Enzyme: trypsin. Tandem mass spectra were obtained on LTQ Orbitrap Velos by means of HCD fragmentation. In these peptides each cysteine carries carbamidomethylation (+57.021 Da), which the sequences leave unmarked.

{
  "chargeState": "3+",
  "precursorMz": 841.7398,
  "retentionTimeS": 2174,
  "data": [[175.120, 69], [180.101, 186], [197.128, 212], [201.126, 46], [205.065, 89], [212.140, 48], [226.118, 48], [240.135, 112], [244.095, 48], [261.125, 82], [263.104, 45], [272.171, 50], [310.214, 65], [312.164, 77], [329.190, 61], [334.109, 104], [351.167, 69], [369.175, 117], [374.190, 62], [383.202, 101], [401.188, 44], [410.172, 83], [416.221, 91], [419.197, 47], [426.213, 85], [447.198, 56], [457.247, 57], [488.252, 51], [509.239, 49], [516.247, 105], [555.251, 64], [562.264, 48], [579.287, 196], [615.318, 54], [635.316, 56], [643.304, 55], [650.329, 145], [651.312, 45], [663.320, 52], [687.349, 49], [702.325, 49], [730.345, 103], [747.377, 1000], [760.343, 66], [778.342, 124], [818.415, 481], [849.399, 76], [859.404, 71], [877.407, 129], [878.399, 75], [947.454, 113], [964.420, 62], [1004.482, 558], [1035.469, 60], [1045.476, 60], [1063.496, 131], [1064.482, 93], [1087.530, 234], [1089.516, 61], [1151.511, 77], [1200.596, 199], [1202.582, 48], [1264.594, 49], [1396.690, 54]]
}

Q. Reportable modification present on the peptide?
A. Yes. On the peptide: cyclisation to pyroglutamate on the N-terminus and oxidation on M12.

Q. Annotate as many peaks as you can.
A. y1 (175.120), int(PV) (197.128), int(M(+15.99)G) (205.065), a2 (212.140), b2 (240.135), int(LM(+15.99)) (261.125), int(FD) (263.104), y2 (272.171), int(PVL) (310.214), y3-NH3 (312.164), y3 (329.190), int(M(+15.99)GE) (334.109), b3-H2O (351.167), b3 (369.175), y7++ (374.190), int(FFD) (410.172), y4 (416.221), int(PVLM(+15.99)) (457.247), a4 (488.252), int(FFDV) (509.239), b4 (516.247), y5-NH3 (562.264), y5 (579.287), a5 (635.316), y6 (650.329), b5 (663.320), y7-NH3 (730.345), y7 (747.377), b6-H2O (760.343), b6 (778.342), y8 (818.415), b7-H2O (859.404), b7 (877.407), y9 (947.454), y10 (1004.482), b8-H2O (1045.476), b8 (1063.496), b19-NH3++ (1089.516), y11 (1151.511), y12-CH4SO (1200.596), y12 (1264.594)

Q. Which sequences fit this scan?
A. (-17.03)-QKEFFDVWPVLM(+15.99)GEAPAYSGPR
Confidence in the match: 0.99
Alternative assignments: none in contention

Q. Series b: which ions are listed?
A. b2, b3, b4, b5, b6, b7 and b8.

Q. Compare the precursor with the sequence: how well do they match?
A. The error is +1.4 ppm relative to the theoretical m/z of 841.7386.

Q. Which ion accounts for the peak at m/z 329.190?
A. The peak at m/z 329.190 belongs to y3, i.e. the last 3 residues (GPR), charge 1+.